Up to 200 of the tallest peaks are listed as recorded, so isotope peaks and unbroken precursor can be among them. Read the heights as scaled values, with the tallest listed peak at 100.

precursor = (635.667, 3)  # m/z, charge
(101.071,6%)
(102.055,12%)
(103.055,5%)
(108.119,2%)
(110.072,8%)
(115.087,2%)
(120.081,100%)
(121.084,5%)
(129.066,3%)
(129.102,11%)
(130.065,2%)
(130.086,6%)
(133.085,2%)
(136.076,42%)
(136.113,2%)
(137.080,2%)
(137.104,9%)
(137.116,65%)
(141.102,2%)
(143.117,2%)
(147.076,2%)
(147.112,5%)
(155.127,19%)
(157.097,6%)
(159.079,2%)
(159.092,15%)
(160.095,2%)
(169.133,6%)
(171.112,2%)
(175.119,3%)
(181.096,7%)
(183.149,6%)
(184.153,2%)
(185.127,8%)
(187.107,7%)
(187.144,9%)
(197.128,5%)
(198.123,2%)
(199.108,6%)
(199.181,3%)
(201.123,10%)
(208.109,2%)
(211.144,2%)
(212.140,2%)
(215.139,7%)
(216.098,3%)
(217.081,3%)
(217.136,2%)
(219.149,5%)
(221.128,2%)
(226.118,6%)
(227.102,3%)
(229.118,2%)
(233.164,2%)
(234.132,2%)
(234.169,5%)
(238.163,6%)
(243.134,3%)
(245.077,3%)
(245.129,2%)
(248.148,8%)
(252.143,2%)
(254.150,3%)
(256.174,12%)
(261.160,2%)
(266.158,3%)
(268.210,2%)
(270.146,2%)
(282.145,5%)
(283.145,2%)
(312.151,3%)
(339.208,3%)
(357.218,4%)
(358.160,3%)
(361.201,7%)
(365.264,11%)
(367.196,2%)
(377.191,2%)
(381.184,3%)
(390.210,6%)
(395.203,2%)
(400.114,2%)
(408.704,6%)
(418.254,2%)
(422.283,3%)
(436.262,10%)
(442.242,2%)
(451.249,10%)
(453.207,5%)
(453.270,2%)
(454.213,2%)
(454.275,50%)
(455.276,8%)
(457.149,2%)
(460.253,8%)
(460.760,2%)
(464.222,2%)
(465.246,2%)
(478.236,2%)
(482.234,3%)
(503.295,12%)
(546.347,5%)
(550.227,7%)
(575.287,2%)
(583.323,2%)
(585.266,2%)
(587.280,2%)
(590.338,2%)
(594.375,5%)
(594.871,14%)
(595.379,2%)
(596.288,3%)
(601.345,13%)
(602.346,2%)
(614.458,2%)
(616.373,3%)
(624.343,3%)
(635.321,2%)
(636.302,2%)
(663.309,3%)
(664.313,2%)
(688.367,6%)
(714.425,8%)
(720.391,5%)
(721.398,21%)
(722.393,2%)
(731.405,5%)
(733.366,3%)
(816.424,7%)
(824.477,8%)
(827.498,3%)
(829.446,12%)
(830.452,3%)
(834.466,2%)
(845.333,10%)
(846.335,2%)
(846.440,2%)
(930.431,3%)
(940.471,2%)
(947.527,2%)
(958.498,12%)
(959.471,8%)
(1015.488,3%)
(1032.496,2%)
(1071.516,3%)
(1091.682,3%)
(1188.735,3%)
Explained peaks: 102.055 imm. E | 120.081 imm. F | 121.084 imm. F 13C | 137.116 y1-H2O+ | 155.127 y1+ | 234.132 b2-H2O+ | 238.163 y2-H2O+ | 252.143 b2+ | 256.174 y2+ | 339.208 y3-H2O+ | 357.218 y3+ | 358.160 int(LED) | 381.184 b3+ | 408.704 b7-H2O++ | 436.262 y4-H2O+ | 454.275 y4+ | 455.276 y4+ 13C | 465.246 b8-H2O++ | 482.234 int(DEK(+8)T) | 583.323 y5-H2O+ | 587.280 b10-H2O++ | 596.288 b10++ | 601.345 y5+ | 602.346 y5+ 13C | 714.425 y6+ | 733.366 b6+ | 829.446 y7+ | 830.452 y7+ 13C | 940.471 y8-H2O+ | 958.498 y8+
What it could be:
1. K(+8)DEK(+8)TDTLEDLFPTTK(+8) (0.99)
Formula: C64[13C]18H133N13[15N]6O31
Calculated mass: 1903.9841 Da
Explained intensity: 41%
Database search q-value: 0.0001
Organism: Homo sapiens
Observed mass: 1903.979 Da
Stretches of unproven order: K1-D2, K4-D6, T7-L8

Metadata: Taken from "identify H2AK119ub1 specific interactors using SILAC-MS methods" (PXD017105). The sample analysed here came from Homo sapiens. Recorded for this sample: strain: HEK293T; material: nuclear extract pull-down; extract: mononucleosome pull-down, in-gel digest; bait: H2AK119ub1 mononucleosome and unmodified H2A mononucleosome mixed. Protein digestion was performed with trypsin. Fragmentation: HCD; instrument: Q Exactive.